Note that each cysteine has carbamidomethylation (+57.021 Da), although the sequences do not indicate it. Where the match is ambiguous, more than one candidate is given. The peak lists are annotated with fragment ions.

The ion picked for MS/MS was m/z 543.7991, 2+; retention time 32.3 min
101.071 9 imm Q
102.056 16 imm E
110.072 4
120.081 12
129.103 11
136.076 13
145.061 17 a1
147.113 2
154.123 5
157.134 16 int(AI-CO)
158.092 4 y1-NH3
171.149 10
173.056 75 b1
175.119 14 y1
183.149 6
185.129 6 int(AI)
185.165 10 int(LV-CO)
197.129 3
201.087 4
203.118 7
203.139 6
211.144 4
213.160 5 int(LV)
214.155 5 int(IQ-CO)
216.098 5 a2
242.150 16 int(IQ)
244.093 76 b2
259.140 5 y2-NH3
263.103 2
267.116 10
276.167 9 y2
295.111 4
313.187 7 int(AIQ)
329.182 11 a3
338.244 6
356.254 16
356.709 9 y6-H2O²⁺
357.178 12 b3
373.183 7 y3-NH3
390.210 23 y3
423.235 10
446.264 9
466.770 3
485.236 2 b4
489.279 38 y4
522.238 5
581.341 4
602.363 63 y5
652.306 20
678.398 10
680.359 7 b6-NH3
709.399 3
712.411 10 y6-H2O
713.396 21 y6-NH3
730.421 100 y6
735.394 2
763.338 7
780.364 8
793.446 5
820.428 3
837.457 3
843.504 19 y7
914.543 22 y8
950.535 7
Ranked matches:
  (carb)-EAIQLVNTR, highly likely, 90%
Modified residues: carbamylation on the N-terminus
Calculated mass: 1085.5829 Da
Precursor error: +0.7 ppm
Share of listed intensity explained: 74%
Bonds covered: 8 of 8
Precursor neutral mass: 1085.584 Da

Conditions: Material from Mus musculus was analysed. Biotinylated probe pulldowns from NIH3T3 cell lysates; on-bead reduction, alkylation and trypsin digestion; C18 stage-tip desalting; TMT6/TMT10 labelling or label-free; Orbitrap Eclipse with real-time search and Q Exactive HF. Conditions of this sample: strain: NIH3T3; material: cell lysate; extract: biotinylated 20(S)-hydroxycholesterol probe pulldown. Proteins were subjected to digestion with trypsin. Peptide fragmentation: HCD.